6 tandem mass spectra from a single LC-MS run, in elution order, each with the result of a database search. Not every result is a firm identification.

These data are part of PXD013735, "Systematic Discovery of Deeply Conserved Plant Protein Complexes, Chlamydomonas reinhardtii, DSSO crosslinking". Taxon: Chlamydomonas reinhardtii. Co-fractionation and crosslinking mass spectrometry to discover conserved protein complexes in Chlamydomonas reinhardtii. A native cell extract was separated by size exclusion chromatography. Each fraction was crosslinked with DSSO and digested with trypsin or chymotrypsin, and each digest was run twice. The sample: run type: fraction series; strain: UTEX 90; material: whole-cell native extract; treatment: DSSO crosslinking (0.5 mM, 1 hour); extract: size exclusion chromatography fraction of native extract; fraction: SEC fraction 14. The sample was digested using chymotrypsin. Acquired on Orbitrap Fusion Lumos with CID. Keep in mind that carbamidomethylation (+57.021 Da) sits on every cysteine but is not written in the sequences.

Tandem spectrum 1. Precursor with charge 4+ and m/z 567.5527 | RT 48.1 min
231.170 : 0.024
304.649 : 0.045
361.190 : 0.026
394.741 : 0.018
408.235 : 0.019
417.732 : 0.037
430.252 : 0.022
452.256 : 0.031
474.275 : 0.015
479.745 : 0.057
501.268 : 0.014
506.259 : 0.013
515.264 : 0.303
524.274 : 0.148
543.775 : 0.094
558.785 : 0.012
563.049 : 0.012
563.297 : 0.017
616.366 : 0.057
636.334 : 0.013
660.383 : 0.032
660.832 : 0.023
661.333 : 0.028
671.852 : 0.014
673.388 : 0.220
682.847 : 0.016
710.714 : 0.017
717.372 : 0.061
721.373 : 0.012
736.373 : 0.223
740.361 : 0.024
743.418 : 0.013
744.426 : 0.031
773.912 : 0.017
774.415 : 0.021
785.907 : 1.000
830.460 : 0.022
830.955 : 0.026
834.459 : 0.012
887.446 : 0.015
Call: HARQDLIISNSEDKSIRVW
Posterior probability: 0.90
Alternative assignments: nothing close
Theoretical neutral mass: 2266.1818 Da
Precursor mass error: -0.1 ppm
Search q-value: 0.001
Observed mass: 2266.182 Da
Peak labels: 304.649 = b5^2, 361.190 = b6^2, 394.741 = y6^2, 417.732 = b7^2, 452.256 = y7^2, 474.275 = b8^2, 563.049 = precursor-H2O^4, 563.297 = precursor-NH3^4, 660.383 = y5, 660.832 = y11^2, 661.333 = y11^2 M+1, 682.847 = b12^2, 710.714 = y18^3, 717.372 = y12^2, 721.373 = b6, 740.361 = b13^2, 773.912 = y13^2, 774.415 = y13^2 M+1, 830.460 = y14^2, 830.955 = y14^2 M+1, 834.459 = b7

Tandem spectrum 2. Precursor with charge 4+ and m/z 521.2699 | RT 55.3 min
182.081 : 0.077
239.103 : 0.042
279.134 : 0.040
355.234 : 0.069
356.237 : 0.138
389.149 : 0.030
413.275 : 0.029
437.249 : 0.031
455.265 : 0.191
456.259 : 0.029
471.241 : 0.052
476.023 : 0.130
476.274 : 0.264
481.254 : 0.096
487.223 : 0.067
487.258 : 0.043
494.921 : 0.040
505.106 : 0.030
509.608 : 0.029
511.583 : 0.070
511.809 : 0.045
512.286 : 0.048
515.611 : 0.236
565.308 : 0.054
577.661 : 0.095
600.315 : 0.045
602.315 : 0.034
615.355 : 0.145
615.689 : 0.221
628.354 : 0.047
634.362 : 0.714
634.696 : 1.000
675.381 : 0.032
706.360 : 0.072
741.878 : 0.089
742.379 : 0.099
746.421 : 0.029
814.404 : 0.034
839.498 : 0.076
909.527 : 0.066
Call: CLDPQRRITAAEALAHPY
Posterior probability: 0.90
Alternative assignments: nothing close
Theoretical neutral mass: 2081.0476 Da
Precursor mass error: +1.4 ppm
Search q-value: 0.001
Observed mass: 2081.050 Da
Peak labels: 182.081 = y1, 279.134 = y2, 389.149 = b3, 471.241 = b12^3, 494.921 = b13^3, 565.308 = y15^3, 600.315 = y5, 706.360 = b12^2, 741.878 = b13^2, 742.379 = b13^2 M+1

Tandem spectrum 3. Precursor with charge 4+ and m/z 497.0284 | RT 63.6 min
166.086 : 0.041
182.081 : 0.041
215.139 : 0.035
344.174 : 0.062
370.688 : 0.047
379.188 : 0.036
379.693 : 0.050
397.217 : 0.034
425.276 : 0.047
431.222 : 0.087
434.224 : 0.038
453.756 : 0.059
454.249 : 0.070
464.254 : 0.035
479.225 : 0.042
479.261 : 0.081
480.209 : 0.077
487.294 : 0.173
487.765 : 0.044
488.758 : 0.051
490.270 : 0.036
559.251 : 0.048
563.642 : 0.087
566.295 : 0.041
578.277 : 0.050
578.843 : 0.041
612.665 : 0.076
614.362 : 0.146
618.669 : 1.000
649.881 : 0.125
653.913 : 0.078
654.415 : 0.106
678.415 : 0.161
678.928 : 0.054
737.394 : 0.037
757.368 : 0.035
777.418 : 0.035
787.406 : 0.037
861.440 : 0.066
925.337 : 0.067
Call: TRTAADAAADIRRLQGSVL
Posterior probability: 0.60
Alternative assignments: nothing close
Observed mass: 1984.084 Da
Peak labels: 344.174 = b7^2, 370.688 = b8-H2O^2, 379.693 = b8^2, 578.843 = y10^2, 614.362 = y11^2, 618.669 = b18^3, 649.881 = y12^2

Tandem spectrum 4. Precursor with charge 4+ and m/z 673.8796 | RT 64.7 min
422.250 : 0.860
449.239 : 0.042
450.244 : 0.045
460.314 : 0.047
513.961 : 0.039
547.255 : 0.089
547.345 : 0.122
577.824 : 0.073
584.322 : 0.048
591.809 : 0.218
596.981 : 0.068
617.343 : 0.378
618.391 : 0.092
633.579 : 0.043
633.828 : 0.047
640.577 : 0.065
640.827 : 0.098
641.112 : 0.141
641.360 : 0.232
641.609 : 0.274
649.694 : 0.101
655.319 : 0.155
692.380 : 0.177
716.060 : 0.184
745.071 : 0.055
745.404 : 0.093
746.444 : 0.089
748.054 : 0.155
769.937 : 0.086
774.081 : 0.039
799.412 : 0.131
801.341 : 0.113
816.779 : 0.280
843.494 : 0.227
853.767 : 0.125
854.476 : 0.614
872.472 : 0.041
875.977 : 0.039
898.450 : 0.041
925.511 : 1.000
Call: IDIRAIREKEASGVPDVPGAASSKLL
Posterior probability: 0.90
Alternative assignments: nothing close
Theoretical neutral mass: 2691.4919 Da
Precursor mass error: -1.0 ppm
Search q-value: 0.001
Observed mass: 2691.489 Da
Peak labels: 422.250 = y9^2, 460.314 = y4, 547.345 = y5, 577.824 = y12^2, 584.322 = b16^3, 617.343 = b17^3, 649.694 = b18^3, 692.380 = b20^3, 716.060 = b21^3, 745.071 = b22^3, 745.404 = b22^3 M+1, 746.444 = y8, 769.937 = b14^2, 774.081 = b23^3, 816.779 = b24^3, 843.494 = y9, 854.476 = b25^3, 875.977 = b16^2, 925.511 = b17^2

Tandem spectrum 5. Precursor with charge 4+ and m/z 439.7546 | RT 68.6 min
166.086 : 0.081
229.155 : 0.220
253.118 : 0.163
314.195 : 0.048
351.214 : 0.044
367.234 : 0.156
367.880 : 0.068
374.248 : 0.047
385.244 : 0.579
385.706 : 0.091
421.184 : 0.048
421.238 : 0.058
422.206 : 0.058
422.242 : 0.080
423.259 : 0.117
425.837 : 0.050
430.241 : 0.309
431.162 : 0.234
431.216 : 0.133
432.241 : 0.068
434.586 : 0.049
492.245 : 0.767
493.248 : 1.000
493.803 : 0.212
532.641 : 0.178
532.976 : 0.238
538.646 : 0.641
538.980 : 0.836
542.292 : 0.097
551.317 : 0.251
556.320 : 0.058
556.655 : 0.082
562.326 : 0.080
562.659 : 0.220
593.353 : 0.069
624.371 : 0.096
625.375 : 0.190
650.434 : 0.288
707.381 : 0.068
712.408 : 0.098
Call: AAAKAEIDSLKAEVARL
Posterior probability: 0.90
Alternative assignments: nothing close
Theoretical neutral mass: 1754.9890 Da
Precursor mass error: +0.1 ppm
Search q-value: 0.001
Observed mass: 1754.989 Da
Peak labels: 367.880 = y10^3, 385.706 = b8^2, 493.803 = y9^2, 538.646 = y15^3, 538.980 = y15^3 M+1, 542.292 = b6, 551.317 = y10^2, 562.326 = y16^3

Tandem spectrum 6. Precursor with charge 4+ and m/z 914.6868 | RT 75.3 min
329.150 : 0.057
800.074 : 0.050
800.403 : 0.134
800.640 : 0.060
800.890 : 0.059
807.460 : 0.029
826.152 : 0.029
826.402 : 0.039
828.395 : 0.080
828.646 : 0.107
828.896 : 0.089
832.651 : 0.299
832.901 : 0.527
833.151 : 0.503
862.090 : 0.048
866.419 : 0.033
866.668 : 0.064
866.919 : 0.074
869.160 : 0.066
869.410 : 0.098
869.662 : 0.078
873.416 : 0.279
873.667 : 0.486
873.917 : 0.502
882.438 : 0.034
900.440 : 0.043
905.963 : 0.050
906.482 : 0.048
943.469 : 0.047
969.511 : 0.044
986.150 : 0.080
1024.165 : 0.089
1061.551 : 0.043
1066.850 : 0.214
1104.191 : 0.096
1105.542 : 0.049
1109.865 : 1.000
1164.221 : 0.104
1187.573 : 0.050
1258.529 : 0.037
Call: KQYGELPEHIRINDTDVIFEGEDKENQEYF
Posterior probability: 0.90
Alternative assignments: nothing close
Theoretical neutral mass: 3654.7114 Da
Precursor mass error: +1.8 ppm
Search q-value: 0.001
Observed mass: 3654.718 Da
Peak labels: 329.150 = y2, 800.074 = b20^3, 800.403 = b20^3 M+1, 862.090 = b22^3, 900.440 = b23^3, 986.150 = b25^3, 1024.165 = b26^3, 1061.551 = b18^2, 1066.850 = b27^3, 1109.865 = b28^3, 1164.221 = b29^3, 1258.529 = y10